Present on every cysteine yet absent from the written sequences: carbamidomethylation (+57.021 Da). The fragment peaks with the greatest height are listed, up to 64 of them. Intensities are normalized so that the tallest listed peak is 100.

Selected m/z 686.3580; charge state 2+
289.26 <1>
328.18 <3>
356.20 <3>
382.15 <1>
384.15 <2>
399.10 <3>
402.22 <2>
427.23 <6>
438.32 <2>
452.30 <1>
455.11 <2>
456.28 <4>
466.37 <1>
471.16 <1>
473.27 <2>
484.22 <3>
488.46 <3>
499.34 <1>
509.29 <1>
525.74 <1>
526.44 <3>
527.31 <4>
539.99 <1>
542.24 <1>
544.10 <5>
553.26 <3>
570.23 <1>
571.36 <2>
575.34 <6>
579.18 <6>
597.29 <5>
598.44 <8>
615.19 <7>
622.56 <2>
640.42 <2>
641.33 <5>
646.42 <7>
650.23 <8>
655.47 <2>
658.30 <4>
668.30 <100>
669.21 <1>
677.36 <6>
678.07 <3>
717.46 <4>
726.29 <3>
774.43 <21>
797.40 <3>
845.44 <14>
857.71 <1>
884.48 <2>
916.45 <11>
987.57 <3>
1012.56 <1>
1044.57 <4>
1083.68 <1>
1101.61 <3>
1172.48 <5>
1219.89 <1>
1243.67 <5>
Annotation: 575.34 -> y(7), 646.42 -> y(8), 717.46 -> y(9), 774.43 -> y(10), 845.44 -> y(11), 916.45 -> y(12), 987.57 -> y(13), 1044.57 -> y(14), 1101.61 -> y(15), 1243.67 -> y(17), 456.28 -> b(6), 527.31 -> b(7), 598.44 -> b(8), 797.40 -> b(11), 884.48 -> b(12), 1012.56 -> b(14), 677.36 -> precursor-H2O++
Likeliest peptide: KAAGGAAAGAASGAAGGR [0.99]
Modifications: none
Elemental formula: C54H94N22O20
Precursor error: -0.0 ppm
Bonds covered: 12 of 17
From protein: Spider silk-constituting element SpiCE-NMi1 (SpiCE-NMi1, A0A8X6WI55)

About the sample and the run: This one is from Trichonephila clavipes. The sample: material: dragline silk. The sample was digested using trypsin. The spectra were recorded on LTQ Orbitrap. Low-resolution MS/MS; allow 0.5 m/z on fragment masses.